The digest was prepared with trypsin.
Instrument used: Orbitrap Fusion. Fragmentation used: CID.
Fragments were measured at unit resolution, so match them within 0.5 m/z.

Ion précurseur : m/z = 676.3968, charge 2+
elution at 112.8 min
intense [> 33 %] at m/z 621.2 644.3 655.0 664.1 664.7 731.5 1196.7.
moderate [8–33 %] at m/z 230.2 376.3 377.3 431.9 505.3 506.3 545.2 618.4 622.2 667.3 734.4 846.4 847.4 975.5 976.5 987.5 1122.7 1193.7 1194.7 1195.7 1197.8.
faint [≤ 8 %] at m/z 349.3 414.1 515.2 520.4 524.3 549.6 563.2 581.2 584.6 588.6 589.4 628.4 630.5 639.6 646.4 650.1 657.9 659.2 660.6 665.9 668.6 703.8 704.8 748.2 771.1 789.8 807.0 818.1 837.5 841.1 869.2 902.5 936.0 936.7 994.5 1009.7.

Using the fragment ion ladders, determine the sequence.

Taking the precursor at m/z 676.3968 with its charge of 2+, we get a neutral mass of 1350.779 Da.

y ions: C-terminus first, starting mass water plus a proton (19.018):
y1 376.3: +357.3 = K(+229.16)
y2 505.3: +129.0 = E
y3 618.4: +113.1 = L/I
y4 731.5: +113.1 = L/I
y5 846.4: +114.9 = D
y6 975.5: +129.1 = E
Subtracting the last y ion from MH+: 376.3 = F with the terminal +229.16

We read the b series from the N-terminus, starting from a proton (1.007):
b1 377.3: +376.3 = F with the terminal +229.16
b2 506.3: +129.0 = E
b3 621.2: +114.9 = D
b4 734.4: +113.2 = L/I
b5 847.4: +113.0 = L/I
b6 976.5: +129.1 = E
Mass difference, last b ion to MH+ minus H2O: 357.3 = K(+229.16)

The matching peptide is [+229.1629]-FEDLIEK[+229.1629]; 1350.780 Da is its calculated mass. The steps do not tell L from I, so the letters chosen there are not shown by the ladders.

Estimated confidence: 99%
Assigned peaks: y1 +K[+229.1629] at 376.3, y2 +E at 505.3, y3 +I at 618.4, y4 +L at 731.5, y5 +D at 846.4, y6 +E at 975.5, b1 +[+229.1629]-F at 377.3, b2 +E at 506.3, b3 +D at 621.2, b4 +L at 734.4, b5 +I at 847.4, b6 +E at 976.5, a1 at 349.3, prec-H2O^2 at 667.3, b3 isotope at 622.2